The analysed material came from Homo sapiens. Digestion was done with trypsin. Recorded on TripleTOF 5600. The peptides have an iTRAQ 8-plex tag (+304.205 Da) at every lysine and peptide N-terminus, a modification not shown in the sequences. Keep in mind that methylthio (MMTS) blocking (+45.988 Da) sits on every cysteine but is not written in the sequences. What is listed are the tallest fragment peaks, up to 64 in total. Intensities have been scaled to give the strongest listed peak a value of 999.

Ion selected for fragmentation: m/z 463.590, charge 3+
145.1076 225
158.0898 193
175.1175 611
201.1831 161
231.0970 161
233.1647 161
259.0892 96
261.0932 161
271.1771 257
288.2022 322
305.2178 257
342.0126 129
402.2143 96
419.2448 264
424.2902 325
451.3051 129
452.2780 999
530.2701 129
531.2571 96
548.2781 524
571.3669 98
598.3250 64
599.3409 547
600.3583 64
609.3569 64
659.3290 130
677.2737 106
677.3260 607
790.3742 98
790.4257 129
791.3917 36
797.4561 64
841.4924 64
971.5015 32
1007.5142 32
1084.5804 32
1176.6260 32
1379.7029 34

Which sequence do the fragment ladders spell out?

From precursor m/z 463.590 and charge 3+, the neutral mass comes to 1387.748 Da.

With water plus a proton (19.018) as the starting point, the y ladder from the C-terminus reads:
y1 175.1175: +156.0997 = R
y2 288.2022: +113.0847 = L/I
y3 419.2448: +131.0426 = M
y4 548.2781: +129.0333 = E
y5 677.3260: +129.0479 = E
y6 790.4257: +113.0997 = L/I
Whole peptide (MH+) minus the last y ion: 598.33 = maybe F + F, after taking off the terminal +304.21

b ions, from the N-terminus, starting at a proton (1.007):
b1 452.2780: +451.2707 = F with the terminal +304.21
b2 599.3409: +147.0629 = F

The match is the peptide FFIEEMIR. Its calculated mass is 1387.748 Da. The ladders do not distinguish L from I.

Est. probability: 99%
Ions assigned: 175.1175 y1; 288.2022 y2; 419.2448 y3; 548.2781 y4; 677.3260 y5; 790.4257 y6; 452.2780 b1; 599.3409 b2; 841.4924 b4; 158.0898 y1-NH3; 271.1771 y2-NH3; 402.2143 y3-NH3; 530.2701 y4-H2O; 531.2571 y4-NH3; 659.3290 y5-H2O; 424.2902 a1; 231.0970 int(EE-CO); 259.0892 int(EE)